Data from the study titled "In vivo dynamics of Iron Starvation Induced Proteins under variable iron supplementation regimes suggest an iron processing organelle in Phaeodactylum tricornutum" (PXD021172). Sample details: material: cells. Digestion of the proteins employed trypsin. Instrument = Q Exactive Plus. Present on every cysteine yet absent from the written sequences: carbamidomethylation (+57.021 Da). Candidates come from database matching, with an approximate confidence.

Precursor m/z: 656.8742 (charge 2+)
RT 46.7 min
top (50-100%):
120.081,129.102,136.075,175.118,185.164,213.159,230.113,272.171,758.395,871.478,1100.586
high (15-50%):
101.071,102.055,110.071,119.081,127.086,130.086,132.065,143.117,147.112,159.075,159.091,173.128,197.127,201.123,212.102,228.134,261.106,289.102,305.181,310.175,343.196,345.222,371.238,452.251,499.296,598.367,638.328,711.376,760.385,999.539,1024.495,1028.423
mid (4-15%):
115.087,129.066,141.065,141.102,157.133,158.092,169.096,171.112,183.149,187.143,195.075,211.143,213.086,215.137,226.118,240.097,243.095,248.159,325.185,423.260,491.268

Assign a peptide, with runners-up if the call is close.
{"VLTQLCVQVPR": "99%"}

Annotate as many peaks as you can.
y(1) (175.118), y(2) (272.171), y(3) (371.238), y(4) (499.296), y(5) (598.367), y(6) (758.395), y(7) (871.478), y(8) (999.539), y(9) (1100.586), b(2) (213.159), y(1)-NH3 (158.092), a(2) (185.164), internal-QVP (325.185), internal-LTQ (343.196), imm(Q) (101.071)

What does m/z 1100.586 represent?
The identity of the m/z 1100.586 peak is y(9): the last 9 residues (TQLCVQVPR), charge 1+.

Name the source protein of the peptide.
ENTH domain-containing protein (PHATRDRAFT_bd1316, B7S413), residues 62 to 72.